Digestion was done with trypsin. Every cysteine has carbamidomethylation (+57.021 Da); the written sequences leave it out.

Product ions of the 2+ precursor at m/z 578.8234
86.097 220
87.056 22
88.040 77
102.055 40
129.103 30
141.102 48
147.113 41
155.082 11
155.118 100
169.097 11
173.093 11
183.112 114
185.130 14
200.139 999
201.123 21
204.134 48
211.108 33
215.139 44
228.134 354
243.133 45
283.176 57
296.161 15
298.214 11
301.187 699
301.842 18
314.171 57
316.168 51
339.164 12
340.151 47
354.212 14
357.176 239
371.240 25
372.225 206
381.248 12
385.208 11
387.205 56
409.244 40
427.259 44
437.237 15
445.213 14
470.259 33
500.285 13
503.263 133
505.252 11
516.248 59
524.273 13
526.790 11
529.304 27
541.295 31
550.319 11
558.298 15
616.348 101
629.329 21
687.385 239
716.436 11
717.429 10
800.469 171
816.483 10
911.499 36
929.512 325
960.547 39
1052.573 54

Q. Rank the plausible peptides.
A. {"NIEIAIMAPGK": "confident, 99%"}

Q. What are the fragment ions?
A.
| m/z | ion |
|---|---|
| 147.113 | y1 +K |
| 204.134 | y2 +G |
| 301.187 | y3 +P |
| 372.225 | y4 +A |
| 503.263 | y5 +M |
| 616.348 | y6 +I |
| 687.385 | y7 +A |
| 800.469 | y8 +I |
| 929.512 | y9 +E |
| 228.134 | b2 +NI |
| 357.176 | b3 +E |
| 470.259 | b4 +I |
| 541.295 | b5 +A |
| 129.103 | y1-H2O |
| 283.176 | y3-H2O |
| 354.212 | y4-H2O |
| 911.499 | y9-H2O |
| 211.108 | b2-NH3 |
| 339.164 | b3-H2O |
| 340.151 | b3-NH3 |
| 524.273 | b5-NH3 |
| 87.056 | a1 |
| 200.139 | a2 |
| 141.102 | internal AP-CO |
| 155.082 | internal PG |
| 169.097 | internal AP |
| 185.130 | internal IA |
| 215.139 | internal IE-CO |
| 243.133 | internal IE |
| 296.161 | internal EIA-H2O |
| 298.214 | internal IAI |
| 314.171 | internal EIA |
| 316.168 | internal AIM |
| 387.205 | internal AIMA |
| 86.097 | immonium L/I |
| 102.055 | immonium E |

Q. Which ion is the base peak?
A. The m/z 200.139 peak is a2, meaning the first 2 residues (NI), charge 1+, minus CO.

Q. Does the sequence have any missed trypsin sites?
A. No.

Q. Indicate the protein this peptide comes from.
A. Proteasome component PRE6 (SMACR_02203, A0A8S8ZSW6), residues 155 to 165.